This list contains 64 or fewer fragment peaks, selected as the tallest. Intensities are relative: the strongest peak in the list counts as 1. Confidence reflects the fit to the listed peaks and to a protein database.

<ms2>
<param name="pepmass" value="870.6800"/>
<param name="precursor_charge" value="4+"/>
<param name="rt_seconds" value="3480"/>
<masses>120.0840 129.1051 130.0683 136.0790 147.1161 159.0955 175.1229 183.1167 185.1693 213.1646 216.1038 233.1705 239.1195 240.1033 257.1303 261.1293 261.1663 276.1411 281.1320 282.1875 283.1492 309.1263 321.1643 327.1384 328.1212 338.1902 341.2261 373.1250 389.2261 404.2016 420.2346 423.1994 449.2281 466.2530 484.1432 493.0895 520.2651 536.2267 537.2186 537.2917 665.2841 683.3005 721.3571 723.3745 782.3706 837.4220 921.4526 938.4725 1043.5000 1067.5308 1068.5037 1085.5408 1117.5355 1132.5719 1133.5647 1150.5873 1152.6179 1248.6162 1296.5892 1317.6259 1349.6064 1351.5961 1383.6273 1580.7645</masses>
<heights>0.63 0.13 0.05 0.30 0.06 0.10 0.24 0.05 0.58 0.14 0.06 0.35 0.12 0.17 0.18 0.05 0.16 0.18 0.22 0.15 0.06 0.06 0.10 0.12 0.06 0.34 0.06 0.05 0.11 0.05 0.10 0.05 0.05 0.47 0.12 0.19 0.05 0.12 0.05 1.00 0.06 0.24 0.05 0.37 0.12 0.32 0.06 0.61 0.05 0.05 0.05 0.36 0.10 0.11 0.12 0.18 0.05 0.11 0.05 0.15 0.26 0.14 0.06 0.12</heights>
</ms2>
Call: WAGFMVLLMIPWGSAAKLVC[+57.0215]YFTNWAQYR
Confidence in the match: tentative, 45%
Other candidates: MAMVSEFLKQAWFIENEEQEYVQTVKSSK [speculative, 5%]
Marked peaks (first sequence): 1068.5037 -> y8-NH3

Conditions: Organism of origin: Homo sapiens. Fragmentation | HCD.